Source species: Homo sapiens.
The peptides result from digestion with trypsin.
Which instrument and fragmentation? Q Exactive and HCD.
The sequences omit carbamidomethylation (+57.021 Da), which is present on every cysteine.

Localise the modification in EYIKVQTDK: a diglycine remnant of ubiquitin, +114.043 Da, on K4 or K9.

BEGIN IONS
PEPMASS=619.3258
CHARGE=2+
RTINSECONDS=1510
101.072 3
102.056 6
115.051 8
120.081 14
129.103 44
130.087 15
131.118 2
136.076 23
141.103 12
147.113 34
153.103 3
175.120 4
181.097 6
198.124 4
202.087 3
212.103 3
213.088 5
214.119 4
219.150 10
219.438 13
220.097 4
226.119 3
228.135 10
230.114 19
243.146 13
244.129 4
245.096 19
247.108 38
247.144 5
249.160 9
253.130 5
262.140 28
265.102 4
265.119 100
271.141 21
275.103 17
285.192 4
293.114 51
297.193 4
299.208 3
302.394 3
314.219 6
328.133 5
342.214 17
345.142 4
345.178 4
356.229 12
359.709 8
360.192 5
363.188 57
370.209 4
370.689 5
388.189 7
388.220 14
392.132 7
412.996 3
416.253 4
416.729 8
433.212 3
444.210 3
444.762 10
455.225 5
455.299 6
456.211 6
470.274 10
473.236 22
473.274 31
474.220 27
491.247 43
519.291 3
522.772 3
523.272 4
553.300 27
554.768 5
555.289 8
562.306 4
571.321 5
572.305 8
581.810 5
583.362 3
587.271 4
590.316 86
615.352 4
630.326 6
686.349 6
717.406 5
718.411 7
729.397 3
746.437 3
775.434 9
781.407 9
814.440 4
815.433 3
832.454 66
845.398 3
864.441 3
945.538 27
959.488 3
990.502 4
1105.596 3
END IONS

The modification must be on K4, not on K9, to fit y3+ at 363.188, y4+ at 491.247 and y5+ at 590.316. K4 is the site: EYIK[+114.0429]VQTDK.

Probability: 99%
Ion assignments: 101.072 immonium Q, 102.056 a1+, 129.103 y1-H2O+, 130.087 y1-NH3+, 136.076 immonium Y, 147.113 y1+, 212.103 int. QT-H2O, 228.135 int. VQ, 230.114 int. QT, 244.129 y2-H2O+, 262.140 y2+, 265.119 a2+, 275.103 b2-H2O+, 293.114 b2+, 314.219 int. K[+114.0429]V-CO, 342.214 int. K[+114.0429]V, 345.142 int. QTD, 345.178 y3-H2O+, 356.229 int. IK[+114.0429], 363.188 y3+, 388.189 b3-H2O+, 416.729 y6++, 444.210 int. VQTD, 455.299 int. IK[+114.0429]V, 470.274 int. K[+114.0429]VQ, 473.236 y4-H2O+, 473.274 y7++, 474.220 y4-NH3+, 491.247 y4+, 519.291 int. YIK[+114.0429], 571.321 int. K[+114.0429]VQT, 572.305 y5-H2O+, 583.362 int. IK[+114.0429]VQ, 590.316 y5+, 630.326 b4-H2O+, 729.397 b5-H2O+, 814.440 y6-H2O+, 815.433 y6-NH3+, 832.454 y6+, 945.538 y7+, 959.488 b7-NH3+